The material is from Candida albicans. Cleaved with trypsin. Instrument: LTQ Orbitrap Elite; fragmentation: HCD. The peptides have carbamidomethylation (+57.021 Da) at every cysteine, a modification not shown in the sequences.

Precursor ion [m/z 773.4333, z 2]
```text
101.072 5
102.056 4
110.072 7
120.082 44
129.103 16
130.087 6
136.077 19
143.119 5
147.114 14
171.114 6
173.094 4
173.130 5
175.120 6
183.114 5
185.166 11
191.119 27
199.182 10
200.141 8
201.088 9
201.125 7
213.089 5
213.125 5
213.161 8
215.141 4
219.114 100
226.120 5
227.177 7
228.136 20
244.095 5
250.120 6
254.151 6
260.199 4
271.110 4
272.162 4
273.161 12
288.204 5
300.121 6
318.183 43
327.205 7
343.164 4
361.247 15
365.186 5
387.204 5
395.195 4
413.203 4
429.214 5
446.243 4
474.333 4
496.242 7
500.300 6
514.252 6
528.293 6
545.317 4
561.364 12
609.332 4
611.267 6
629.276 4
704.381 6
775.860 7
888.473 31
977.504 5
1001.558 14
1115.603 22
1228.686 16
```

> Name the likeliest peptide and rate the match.
FAVLNIDPDSITIK (99%)

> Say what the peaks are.
F immonium at 120.082; y1-H2O at 129.103; y1-NH3 at 130.087; internal-AV-CO at 143.119; y1 at 147.114; internal-AV at 171.114; internal-SI-CO at 173.130; internal-SI-H2O at 183.114; internal-VL-CO at 185.166; a2 at 191.119; internal-LN-CO at 200.141; internal-SI at 201.125; internal-DP at 213.089; internal-VL at 213.161; internal-IT at 215.141; b2 at 219.114; internal-LN at 228.136; y2 at 260.199; internal-PDS at 300.121; b3 at 318.183; internal-VLN at 327.205; internal-NID at 343.164; y3 at 361.247; internal-PDSI at 413.203; y4 at 474.333; internal-PDSIT at 514.252; b5 at 545.317; y5 at 561.364; y8 at 888.473; y9 at 1001.558; y10 at 1115.603; y11 at 1228.686